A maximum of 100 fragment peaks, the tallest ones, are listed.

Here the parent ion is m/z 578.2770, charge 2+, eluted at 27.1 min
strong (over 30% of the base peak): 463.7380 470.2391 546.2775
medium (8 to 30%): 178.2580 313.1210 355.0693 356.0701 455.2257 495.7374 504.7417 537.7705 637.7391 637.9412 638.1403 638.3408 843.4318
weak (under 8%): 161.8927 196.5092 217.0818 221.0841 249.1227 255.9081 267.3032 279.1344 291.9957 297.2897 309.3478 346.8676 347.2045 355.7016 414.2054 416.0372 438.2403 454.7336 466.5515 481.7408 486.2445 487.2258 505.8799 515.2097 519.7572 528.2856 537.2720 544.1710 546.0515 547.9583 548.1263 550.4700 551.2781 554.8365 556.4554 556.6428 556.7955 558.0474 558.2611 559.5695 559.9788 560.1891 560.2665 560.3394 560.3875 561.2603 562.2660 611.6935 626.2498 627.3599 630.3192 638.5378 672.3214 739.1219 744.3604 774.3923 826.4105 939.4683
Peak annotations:
* 217.0818 = b2
* 249.1227 = y2-CH4SO
* 313.1210 = y2
* 438.2403 = y7-CH4SO 2+
* 470.2391 = y7 2+
* 487.2258 = b8-NH3 2+
* 495.7374 = b8 2+
* 528.2856 = internal-KREN
* 546.2775 = precursor-CH4SO 2+
* 630.3192 = b5
* 744.3604 = b6
* 826.4105 = b7-NH3
* 843.4318 = b7
* 939.4683 = y7
Call: SEKRENVM[Oxidation]F
Confidence: 99%
Other candidates: nothing close
Calculated monoisotopic mass: 1154.5390 Da
Explained intensity: 45%
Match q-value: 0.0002
Protein: Monoacylglycerol lipase ABHD2 (ABHD2, P08910)
Protein positions: 360-368
Measured neutral mass: 1154.539 Da
Stretches of unproven order: S1-E2, K3-E5

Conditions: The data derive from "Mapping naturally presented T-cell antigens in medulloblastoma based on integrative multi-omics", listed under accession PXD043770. The biological material was derived from Homo sapiens. Sample details: material: brain tumor tissue; clinical group: medulloblastoma; extract: HLA class I immunoprecipitation (W6/32). The samples were not digested with a protease. For these measurements the instrument was Orbitrap Fusion Lumos and fragmentation was done by CID.